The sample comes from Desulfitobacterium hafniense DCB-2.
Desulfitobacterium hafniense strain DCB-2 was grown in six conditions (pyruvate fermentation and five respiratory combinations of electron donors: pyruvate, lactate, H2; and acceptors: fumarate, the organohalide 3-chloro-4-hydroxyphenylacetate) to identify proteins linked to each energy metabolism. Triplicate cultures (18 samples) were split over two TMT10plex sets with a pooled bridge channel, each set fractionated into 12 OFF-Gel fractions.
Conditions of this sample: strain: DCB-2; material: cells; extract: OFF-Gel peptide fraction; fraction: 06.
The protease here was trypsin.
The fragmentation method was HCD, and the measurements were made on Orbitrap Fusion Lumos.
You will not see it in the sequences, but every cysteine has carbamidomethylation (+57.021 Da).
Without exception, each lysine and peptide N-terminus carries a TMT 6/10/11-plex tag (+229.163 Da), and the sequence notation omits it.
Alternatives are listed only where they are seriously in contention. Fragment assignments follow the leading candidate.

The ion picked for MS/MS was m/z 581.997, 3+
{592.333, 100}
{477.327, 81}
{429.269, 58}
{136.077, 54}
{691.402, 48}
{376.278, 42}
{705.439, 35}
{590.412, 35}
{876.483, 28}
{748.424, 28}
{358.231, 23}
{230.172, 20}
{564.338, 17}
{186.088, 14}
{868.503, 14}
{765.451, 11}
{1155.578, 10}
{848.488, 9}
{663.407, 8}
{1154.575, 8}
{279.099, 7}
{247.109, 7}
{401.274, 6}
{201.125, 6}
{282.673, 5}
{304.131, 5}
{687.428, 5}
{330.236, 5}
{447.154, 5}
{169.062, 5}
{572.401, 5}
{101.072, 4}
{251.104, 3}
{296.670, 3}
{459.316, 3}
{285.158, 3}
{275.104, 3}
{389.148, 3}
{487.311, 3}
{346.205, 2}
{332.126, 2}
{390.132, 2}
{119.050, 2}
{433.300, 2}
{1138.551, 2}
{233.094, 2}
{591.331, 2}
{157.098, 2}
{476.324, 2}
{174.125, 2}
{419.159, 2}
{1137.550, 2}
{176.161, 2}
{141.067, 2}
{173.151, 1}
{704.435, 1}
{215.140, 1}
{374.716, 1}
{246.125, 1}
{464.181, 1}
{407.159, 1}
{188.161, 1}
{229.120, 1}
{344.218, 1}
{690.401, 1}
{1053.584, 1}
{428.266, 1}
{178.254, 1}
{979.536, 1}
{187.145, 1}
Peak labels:
101.072  immonium Q
136.077  immonium Y
157.098  internal VG
186.088  internal GQ
187.145  internal LT-CO
201.125  internal DL-CO
215.140  internal LT
229.120  internal DL
230.172  whole tag
251.104  internal YD-CO
279.099  internal YD
285.158  internal VGQ
330.236  a1
344.218  y4-H2O++
358.231  b1
376.278  y1
401.274  a2
407.159  internal QYD
429.269  b2
459.316  y2-H2O
464.181  internal GQYD
477.327  y2
564.338  a3
572.401  y3-H2O
590.412  y3
592.333  b3
663.407  a4
687.428  y4-H2O
691.402  b4
705.439  y4
748.424  b5
848.488  a6
868.503  y5
876.483  b6
979.536  y6-NH3
1053.584  y7
1137.550  b8-NH3
1138.551  b8-NH3 isotope
1154.575  b8
1155.578  b8 isotope
Sequence: QAYVGQYDLTK
Confidence: almost certain, 99%
Mods: only the fixed ones
Elemental formula: C74[13C]8H128N16[15N]2O23
Calculated monoisotopic mass: 1742.9609 Da
Cleavages seen: 10 of 10
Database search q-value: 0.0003
Termini: one end was not made by the enzyme
Residues whose order the peaks leave open: none